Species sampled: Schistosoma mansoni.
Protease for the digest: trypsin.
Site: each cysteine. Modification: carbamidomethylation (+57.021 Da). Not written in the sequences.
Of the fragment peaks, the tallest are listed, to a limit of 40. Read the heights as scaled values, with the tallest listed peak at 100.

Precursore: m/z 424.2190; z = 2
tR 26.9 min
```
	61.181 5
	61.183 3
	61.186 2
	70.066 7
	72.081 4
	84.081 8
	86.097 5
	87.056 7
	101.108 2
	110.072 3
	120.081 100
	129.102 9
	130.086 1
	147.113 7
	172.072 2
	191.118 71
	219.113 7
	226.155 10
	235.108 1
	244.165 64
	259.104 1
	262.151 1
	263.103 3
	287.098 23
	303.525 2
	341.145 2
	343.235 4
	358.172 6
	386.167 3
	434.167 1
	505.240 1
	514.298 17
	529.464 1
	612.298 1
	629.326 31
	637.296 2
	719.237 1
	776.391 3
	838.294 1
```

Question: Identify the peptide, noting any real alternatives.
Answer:
#1 AFDGNVPK (prob. 0.99)

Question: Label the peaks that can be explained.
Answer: 70.066 [Imm-P]; 72.081 [Imm-V]; 84.081 [Imm-K-NH3]; 87.056 [Imm-N]; 101.108 [Imm-K]; 120.081 [Imm-F]; 129.102 [y1-H2O]; 130.086 [y1-NH3]; 147.113 [y1]; 172.072 [internal-GN]; 191.118 [a2]; 219.113 [b2]; 226.155 [y2-H2O]; 235.108 [internal-FD-CO]; 244.165 [y2]; 263.103 [internal-FD]; 287.098 [internal-DGN]; 343.235 [y3]; 386.167 [internal-DGNV]; 434.167 [internal-FDGN]; 514.298 [y5]; 612.298 [y6-NH3]; 629.326 [y6]; 776.391 [y7]

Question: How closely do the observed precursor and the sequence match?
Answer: Expected m/z 424.2191; deviation -0.1 ppm.

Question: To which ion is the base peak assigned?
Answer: Ion Imm-F is the peak at m/z 120.081: the immonium ion of phenylalanine.